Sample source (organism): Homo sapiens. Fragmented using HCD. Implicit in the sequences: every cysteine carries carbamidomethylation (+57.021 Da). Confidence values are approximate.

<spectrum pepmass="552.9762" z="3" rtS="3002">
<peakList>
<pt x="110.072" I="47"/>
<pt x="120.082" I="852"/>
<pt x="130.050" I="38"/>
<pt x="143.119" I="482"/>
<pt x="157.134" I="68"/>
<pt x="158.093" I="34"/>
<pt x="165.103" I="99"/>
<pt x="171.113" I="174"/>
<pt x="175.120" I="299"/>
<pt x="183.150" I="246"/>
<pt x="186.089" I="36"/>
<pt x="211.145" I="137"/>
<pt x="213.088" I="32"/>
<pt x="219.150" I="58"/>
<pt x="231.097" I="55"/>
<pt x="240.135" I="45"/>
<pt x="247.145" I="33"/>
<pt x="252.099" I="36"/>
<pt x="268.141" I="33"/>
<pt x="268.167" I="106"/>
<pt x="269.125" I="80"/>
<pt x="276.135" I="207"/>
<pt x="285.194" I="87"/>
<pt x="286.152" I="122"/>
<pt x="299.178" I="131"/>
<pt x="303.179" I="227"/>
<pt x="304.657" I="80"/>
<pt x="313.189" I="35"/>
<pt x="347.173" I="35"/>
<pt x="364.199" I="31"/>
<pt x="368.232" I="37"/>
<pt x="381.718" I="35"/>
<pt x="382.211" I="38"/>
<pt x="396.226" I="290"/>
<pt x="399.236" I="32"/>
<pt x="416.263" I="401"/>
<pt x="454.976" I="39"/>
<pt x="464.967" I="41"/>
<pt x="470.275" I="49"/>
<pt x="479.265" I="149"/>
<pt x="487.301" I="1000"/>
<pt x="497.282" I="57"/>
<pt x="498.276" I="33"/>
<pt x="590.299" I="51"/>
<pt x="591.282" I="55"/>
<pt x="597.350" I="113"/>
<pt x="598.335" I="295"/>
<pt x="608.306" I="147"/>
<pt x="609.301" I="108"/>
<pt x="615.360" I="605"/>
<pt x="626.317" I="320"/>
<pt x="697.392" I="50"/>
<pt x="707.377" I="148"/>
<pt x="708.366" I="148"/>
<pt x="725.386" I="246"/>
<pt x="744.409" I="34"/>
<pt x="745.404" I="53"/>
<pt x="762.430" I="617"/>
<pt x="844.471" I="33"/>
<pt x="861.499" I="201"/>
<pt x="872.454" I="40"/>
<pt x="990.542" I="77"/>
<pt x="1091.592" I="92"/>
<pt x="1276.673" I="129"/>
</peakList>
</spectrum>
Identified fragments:
* 175.12 = y1 +R
* 303.18 = y2 +Q
* 416.26 = y3 +L
* 487.30 = y4 +A
* 615.36 = y5 +Q
* 762.43 = y6 +F
* 381.72 = y6++
* 861.50 = y7 +V
* 990.54 = y8 +E
* 1091.59 = y9 +T
* 1276.67 = y11 +GQ
* 171.11 = b2 +AV
* 268.17 = b3 +P
* 158.09 = y1-NH3
* 286.15 = y2-NH3
* 399.24 = y3-NH3
* 470.28 = y4-NH3
* 598.34 = y5-NH3
* 745.40 = y6-NH3
* 844.47 = y7-NH3
* 143.12 = a2
* 183.15 = internal-PL-CO
* 186.09 = internal-GQ
* 211.15 = internal-PL
* 213.09 = internal-TE-H2O
* 219.15 = internal-VF-CO
* 231.10 = internal-TE
* 247.15 = internal-VF
* 276.14 = internal-FQ
* 313.19 = internal-QAL
* 347.17 = internal-FQA
* 396.23 = internal-PLGQ
* 626.32 = internal-PLGQTE
* 120.08 = imm(F)
Candidates, best first: {"AVPLGQTEVFQALQR": 0.99}
PTMs: none
Share of listed intensity explained: 76%
Bonds covered: 12 of 14
Protein: THO complex subunit 6 (THOC6, Q86W42)
Protein's organism: Homo sapiens
Measured neutral mass: 1655.907 Da
Residues whose order the peaks leave open: A1-V2, G5-Q6